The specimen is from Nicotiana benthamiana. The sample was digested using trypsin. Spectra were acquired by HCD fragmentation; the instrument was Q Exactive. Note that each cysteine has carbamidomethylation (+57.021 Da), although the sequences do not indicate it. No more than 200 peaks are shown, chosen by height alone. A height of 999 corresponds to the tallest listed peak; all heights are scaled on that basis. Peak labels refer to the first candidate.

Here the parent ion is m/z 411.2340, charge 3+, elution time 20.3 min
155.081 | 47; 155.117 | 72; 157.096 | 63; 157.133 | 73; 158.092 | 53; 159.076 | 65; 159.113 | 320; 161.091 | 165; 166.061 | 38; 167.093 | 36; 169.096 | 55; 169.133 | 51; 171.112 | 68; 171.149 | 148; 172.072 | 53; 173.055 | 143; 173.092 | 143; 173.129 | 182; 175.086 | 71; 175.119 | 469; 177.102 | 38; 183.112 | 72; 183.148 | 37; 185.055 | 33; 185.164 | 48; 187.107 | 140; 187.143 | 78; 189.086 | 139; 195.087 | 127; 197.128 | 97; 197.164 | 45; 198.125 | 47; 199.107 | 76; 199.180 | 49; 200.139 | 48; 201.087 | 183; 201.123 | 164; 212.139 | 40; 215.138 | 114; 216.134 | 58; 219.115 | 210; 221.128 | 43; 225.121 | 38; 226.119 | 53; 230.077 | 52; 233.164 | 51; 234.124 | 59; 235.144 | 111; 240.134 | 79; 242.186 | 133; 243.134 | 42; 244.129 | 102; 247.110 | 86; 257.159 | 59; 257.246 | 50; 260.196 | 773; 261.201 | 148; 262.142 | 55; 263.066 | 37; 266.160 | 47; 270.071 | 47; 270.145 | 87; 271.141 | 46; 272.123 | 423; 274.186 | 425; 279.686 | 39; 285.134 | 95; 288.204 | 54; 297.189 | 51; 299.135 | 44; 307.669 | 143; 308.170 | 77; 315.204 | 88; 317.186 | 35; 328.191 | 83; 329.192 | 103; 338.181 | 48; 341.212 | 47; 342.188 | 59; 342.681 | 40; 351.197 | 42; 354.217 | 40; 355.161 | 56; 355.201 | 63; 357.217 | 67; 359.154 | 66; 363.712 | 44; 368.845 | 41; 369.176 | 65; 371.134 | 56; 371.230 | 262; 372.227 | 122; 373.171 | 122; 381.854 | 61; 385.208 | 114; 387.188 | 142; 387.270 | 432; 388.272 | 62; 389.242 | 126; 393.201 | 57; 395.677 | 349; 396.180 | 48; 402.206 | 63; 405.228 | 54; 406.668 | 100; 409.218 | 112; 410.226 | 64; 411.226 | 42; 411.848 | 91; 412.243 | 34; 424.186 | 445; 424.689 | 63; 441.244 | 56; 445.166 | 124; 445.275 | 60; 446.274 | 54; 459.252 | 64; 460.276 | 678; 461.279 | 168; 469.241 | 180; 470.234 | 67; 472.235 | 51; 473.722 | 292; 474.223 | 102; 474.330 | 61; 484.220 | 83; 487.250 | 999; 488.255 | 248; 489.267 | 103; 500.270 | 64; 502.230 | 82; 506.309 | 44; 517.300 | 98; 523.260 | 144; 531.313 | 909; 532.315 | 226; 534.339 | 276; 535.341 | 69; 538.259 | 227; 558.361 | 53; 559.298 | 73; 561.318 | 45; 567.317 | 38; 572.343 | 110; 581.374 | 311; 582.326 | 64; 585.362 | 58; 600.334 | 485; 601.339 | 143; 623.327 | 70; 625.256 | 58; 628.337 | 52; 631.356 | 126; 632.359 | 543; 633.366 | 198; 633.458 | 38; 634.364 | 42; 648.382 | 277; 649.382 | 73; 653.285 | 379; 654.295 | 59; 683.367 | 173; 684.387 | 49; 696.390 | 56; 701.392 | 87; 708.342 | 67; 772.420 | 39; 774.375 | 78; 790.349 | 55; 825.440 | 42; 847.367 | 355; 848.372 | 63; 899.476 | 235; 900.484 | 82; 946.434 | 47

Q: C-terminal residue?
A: Lysine (K)

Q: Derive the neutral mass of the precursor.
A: Multiplying (m/z − 1.00728) by 3 gives a neutral mass of 1230.680 Da.

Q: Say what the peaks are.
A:
m/z 260.196: y_2
m/z 389.242: y_3
m/z 460.276: y_4
m/z 531.313: y_5
m/z 266.160: y_5^2+
m/z 632.359: y_6
m/z 459.252: y_9^2+
m/z 216.134: b_2
m/z 315.204: b_3
m/z 372.227: b_4
m/z 487.250: b_5
m/z 244.129: b_5^2+
m/z 600.334: b_6
m/z 701.392: b_7
m/z 351.197: b_7^2+
m/z 772.420: b_8
m/z 242.186: y_2-18
m/z 371.230: y_3-18
m/z 257.159: y_5-18^2+
m/z 899.476: y_9-18
m/z 500.270: y_10-17^2+
m/z 198.125: b_2-18
m/z 199.107: b_2-17
m/z 297.189: b_3-18
m/z 354.217: b_4-18
m/z 355.201: b_4-17
m/z 469.241: b_5-18
m/z 582.326: b_6-18
m/z 683.367: b_7-18
m/z 342.188: b_7-18^2+
m/z 342.681: b_7-17^2+
m/z 825.440: b_9-18
m/z 572.343: a_6
m/z 405.228: prec-18^3+
m/z 272.123: int(VGD)
m/z 359.154: int(SVGD)
m/z 373.171: int(TAAE)
m/z 385.208: int(VGDL)
m/z 387.188: int(GDLT)
m/z 261.201: y_2 13C
m/z 461.279: y_4 13C
m/z 488.255: b_5 13C
m/z 532.315: y_5 13C
m/z 601.339: b_6 13C
m/z 633.366: y_6 13C
m/z 634.364: y_6 13C2
m/z 900.484: y_9-18 13C

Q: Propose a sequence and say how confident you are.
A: KSVGDLTAAELK (0.99)

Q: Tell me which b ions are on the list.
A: b2, b3, b4, b5, b6, b7 and b8.